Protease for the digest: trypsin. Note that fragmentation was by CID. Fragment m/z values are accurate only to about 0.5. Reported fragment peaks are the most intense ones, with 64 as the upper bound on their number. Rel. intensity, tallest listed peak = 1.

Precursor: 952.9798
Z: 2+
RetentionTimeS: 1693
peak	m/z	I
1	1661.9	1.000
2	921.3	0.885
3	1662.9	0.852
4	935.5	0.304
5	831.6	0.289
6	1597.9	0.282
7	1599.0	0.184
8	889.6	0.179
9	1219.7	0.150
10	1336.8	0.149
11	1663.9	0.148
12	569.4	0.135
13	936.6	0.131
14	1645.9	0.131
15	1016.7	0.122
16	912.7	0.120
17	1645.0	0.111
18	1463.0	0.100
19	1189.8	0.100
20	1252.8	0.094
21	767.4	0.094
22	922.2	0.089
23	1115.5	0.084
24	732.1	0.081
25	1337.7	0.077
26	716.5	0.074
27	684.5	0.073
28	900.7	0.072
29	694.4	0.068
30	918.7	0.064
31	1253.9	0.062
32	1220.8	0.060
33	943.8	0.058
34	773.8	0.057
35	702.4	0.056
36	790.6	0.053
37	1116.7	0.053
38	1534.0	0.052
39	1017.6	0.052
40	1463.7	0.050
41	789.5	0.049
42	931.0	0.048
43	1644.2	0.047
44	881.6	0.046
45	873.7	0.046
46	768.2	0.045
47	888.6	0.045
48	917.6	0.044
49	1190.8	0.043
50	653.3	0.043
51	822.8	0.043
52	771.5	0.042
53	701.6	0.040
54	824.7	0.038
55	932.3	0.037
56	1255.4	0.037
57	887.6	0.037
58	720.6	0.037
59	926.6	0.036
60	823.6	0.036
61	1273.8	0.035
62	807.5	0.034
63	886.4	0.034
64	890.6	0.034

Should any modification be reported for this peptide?
Yes. What should be reported: oxidation on M12.

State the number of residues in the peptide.
The peptide has 17 residues.

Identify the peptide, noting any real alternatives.
NQEAPIHVSNVM[+15.9949]PLDPK 0.99

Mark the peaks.
y_5 569.4
y_6 716.5
y_9 1016.7
y_10 1115.5
y_11 1252.8
y_13 1463.0
y_13²⁺ 732.1
y_14 1534.0
y_14²⁺ 767.4
b_6 653.3
b_7 790.6
b_8 889.6
b_11 1189.8
b_12 1336.8
b_15 1661.9
b_15²⁺ 831.6
y_15-NH3 1645.9
y_15-H2O or b_15-NH3 1645.0
b_8+i 890.6
y_9+i 1017.6
b_11+i 1190.8
y_11+i 1253.9
b_12+i 1337.7